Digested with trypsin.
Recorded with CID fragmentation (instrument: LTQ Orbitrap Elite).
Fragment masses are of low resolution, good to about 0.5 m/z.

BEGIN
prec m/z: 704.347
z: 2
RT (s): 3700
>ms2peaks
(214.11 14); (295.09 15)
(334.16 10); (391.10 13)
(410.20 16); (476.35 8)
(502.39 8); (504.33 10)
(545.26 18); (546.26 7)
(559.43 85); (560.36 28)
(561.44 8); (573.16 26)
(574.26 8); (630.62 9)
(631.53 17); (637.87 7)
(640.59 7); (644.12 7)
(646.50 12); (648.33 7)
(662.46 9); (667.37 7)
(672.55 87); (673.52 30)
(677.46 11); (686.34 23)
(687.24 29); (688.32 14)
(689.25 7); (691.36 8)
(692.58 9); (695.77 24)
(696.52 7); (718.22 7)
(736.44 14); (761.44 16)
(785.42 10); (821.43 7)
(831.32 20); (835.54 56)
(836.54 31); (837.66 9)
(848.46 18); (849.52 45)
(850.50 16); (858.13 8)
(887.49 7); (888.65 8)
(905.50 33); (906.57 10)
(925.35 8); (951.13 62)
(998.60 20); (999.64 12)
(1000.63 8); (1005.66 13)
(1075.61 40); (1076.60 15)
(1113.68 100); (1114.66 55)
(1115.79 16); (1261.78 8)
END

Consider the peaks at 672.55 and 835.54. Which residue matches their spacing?
The residue mass of tyrosine (Y) is 163.06, which matches the gap of 162.99.

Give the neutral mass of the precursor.
The m/z less the proton mass (1.00728), all multiplied by 2, is 1406.679 Da.

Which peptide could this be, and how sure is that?
FM(+15.99)DYYLPTTLK
Match confidence: very strong

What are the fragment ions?
  1113.68 y9
  672.55 y6
  559.43 y5
  835.54 y7
  1114.66 y9 isotope
  849.52 b6
  836.54 y7 isotope
  673.52 y6 isotope
  560.36 y5 isotope
  573.16 b4
  831.32 b6-H2O
  998.60 y8
  545.26 a4
  850.50 b6 isotope
  410.20 b3
  295.09 b2
  736.44 b5
  999.64 y8 isotope
  574.26 b4 isotope
  1261.78 b10
  821.43 a6
  718.22 b5-H2O

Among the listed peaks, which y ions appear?
y5, y6, y7, y8 and y9.

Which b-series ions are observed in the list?
b2, b3, b4, b5, b6 and b10.